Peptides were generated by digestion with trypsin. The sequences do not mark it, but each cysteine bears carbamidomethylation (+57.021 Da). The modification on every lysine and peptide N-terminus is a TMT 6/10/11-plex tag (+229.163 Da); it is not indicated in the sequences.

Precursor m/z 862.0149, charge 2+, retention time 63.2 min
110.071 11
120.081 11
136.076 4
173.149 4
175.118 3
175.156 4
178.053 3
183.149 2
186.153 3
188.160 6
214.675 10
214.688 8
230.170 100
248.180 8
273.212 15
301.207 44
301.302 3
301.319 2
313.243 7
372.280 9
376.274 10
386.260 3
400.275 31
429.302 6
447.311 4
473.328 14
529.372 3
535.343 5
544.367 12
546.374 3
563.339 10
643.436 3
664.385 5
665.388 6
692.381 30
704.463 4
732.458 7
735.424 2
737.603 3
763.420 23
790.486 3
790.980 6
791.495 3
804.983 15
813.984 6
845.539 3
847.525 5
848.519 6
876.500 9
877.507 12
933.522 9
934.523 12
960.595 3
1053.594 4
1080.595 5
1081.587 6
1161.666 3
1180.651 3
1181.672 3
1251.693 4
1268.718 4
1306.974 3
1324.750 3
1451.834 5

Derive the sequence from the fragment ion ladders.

With m/z 862.0149 and charge 2+, the precursor has a neutral mass of 1722.015 Da.

y series from the C-terminal end, starting value H2O + H+ (19.018):
y2 473.328: +454.310 = tentatively K(+229.16) + P, order unknown
y3 544.367: +71.039 = A
y4 643.436: +99.069 = V
y6 847.525: +204.089 = tentatively F + G, order unknown
y7 960.595: +113.070 = L/I
Mass difference, last y ion to MH+: 762.43 = a gap of unknown composition

b ions: N-terminus first, starting mass one proton (1.007):
b1 301.207: +300.200 = A with the terminal +229.16
b2 400.275: +99.068 = V
b3 563.339: +163.064 = Y
b4 692.381: +129.042 = E
b5 763.420: +71.039 = A
b6 876.500: +113.080 = L/I
b7 933.522: +57.022 = G
b8 1080.595: +147.073 = F

From these steps alone: AVYEALGFVA<gap 454.310>. Read L as L or I.

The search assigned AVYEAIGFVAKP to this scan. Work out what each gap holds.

Gap 454.310 -> K(tmt)P (454.311)
Calculated mass 1722.012 Da; observed 1722.015 Da.

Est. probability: 99%
Annotation:
m/z 230.17: whole tag
m/z 301.21: b1
m/z 400.28: b2
m/z 692.38: b4
m/z 763.42: b5
m/z 273.21: a1
m/z 473.33: y2
m/z 544.37: y3
m/z 120.08: immonium F
m/z 563.34: b3
m/z 933.52: b7
m/z 372.28: a2
m/z 876.50: b6
m/z 429.30: int. AK
m/z 664.39: a4
m/z 1080.60: b8
m/z 847.53: y6
m/z 535.34: a3
m/z 136.08: immonium Y
m/z 643.44: y4
m/z 960.60: y7
m/z 735.42: a5